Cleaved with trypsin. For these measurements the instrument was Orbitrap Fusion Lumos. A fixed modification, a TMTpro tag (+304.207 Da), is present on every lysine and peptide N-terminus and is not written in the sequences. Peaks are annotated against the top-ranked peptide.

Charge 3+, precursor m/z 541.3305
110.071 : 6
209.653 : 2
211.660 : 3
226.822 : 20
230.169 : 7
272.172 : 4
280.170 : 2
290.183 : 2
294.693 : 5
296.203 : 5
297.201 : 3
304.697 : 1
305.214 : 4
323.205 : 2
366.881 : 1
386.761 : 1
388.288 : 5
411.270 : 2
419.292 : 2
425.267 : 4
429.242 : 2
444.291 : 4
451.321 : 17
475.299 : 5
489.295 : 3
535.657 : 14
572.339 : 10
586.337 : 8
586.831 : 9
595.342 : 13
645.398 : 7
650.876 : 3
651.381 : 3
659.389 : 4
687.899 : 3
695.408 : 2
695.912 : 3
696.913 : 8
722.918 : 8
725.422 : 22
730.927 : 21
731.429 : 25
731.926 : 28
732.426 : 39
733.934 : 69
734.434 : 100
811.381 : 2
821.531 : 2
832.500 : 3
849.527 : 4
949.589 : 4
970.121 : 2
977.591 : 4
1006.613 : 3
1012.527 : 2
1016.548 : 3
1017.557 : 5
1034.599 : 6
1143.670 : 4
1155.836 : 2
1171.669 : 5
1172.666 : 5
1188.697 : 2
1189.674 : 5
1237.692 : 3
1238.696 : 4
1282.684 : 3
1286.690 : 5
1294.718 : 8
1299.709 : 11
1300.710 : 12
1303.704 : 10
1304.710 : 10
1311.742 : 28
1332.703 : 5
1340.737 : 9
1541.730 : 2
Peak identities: 451.321: y1+; 294.693: y2++; 645.398: y3+; 323.205: y3++; 304.697: b2++; 849.527: b4+; 425.267: b4++; 977.591: b5+; 489.295: b5++; 1034.599: b6+; 1171.669: b7+; 586.337: b7++; 832.500: b4-NH3+; 821.531: a4+; 949.589: a5+; 1006.613: a6+; 1143.670: a7+; 535.657: parent-NH3+++; 110.071: Imm-H; 305.214: intact tag; 1172.666: b7+ M+1
Call: RFIQQGHK - high
Modifications: only the fixed ones
Formula: C61[13C]14H122N18[15N]4O17
Mass error: -0.8 ppm
Explained intensity: 16%
Backbone bonds with an ion: 5 of 7
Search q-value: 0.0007
Measured neutral mass: 1620.970 Da